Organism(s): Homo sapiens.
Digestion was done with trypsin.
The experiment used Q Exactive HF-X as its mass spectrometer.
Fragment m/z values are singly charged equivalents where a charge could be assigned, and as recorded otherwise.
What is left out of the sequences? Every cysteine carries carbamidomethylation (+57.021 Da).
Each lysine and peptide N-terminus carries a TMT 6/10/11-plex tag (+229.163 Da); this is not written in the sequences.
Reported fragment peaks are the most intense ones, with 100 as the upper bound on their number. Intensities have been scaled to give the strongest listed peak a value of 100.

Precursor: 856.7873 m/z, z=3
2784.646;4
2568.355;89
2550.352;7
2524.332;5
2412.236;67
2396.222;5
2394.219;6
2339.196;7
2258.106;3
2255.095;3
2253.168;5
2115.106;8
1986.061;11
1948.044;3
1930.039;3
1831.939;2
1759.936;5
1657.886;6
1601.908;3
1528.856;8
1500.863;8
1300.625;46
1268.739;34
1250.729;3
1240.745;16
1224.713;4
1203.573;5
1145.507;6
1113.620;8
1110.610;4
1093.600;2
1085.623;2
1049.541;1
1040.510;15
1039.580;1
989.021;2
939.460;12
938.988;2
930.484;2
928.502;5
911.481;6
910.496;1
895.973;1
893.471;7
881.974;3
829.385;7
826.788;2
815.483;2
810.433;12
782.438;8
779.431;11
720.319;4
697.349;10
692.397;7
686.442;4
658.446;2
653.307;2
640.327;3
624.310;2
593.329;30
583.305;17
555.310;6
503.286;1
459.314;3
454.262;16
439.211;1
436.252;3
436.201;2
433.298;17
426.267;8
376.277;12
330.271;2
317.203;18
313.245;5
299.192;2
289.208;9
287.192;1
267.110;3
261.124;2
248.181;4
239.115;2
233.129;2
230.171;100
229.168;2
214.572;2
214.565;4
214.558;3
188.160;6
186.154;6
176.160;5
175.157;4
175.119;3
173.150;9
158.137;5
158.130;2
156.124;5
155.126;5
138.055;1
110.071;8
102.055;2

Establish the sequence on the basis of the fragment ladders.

At charge 3+, a precursor m/z of 856.7873 gives a neutral mass of 2567.340 Da.

The y series goes from the C-terminus, and its starting value is water plus a proton (19.018):
y1 376.277: +357.259 = K(+229.16)
y2 433.298: +57.021 = G
y3 593.329: +160.031 = C(+57.02)
y4 692.397: +99.068 = V
y5 779.431: +87.034 = S
y6 939.460: +160.029 = C(+57.02)
y7 1040.510: +101.050 = T
y8 1203.573: +163.063 = Y
y9 1300.625: +97.052 = P
y10 1657.886: +357.261 = K(+229.16)
y? 1986.061: +328.175 = unidentified residues
y? 2115.106: +129.045 = E
Last y ion to whole peptide (MH+): 453.24 = possibly H + S, after taking off the terminal +229.16

b ladder (N-terminus first), start = proton (1.007):
b1 317.203: +316.196 = S with the terminal +229.16
b2 454.262: +137.059 = H
b3 583.305: +129.043 = E
b4 640.327: +57.022 = G
b5 697.349: +57.022 = G
b6 810.433: +113.084 = L/I
b7 911.481: +101.048 = T
b8 1268.739: +357.258 = K(+229.16)
b10 1528.856: +260.117 = possibly L/I + M(+15.99), or P + Y

Record: peptide SHEGGITKPYTCSVCGK, matched; mass 2567.344 Da, calculated. The masses do not tell L from I, so that choice is not read from the ladders.

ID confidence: confident
Identified fragments: 102.055: E immonium; 110.071: H immonium; 230.171: whole tag; 233.129: internal-PY-CO; 239.115: internal-HE-CO; 261.124: internal-PY; 267.110: internal-HE; 289.208: a1; 317.203: b1; 376.277: y1; 426.267: a2; 433.298: y2; 436.252: b2-H2O; 454.262: b2; 459.314: internal-TK; 555.310: a3; 583.305: b3; 593.329: y3; 640.327: b4; 692.397: y4; 697.349: b5; 779.431: y5; 782.438: a6; 810.433: b6; 893.471: b7-H2O; 911.481: b7; 938.988: b13++; 939.460: y6; 1040.510: y7; 1049.541: y15-NH3++; 1203.573: y8; 1240.745: a8; 1250.729: b8-H2O; 1268.739: b8; 1300.625: y9; 1500.863: a10; 1528.856: b10; 1657.886: y10; 1986.061: y14; 2115.106: y15; 2568.355: precursor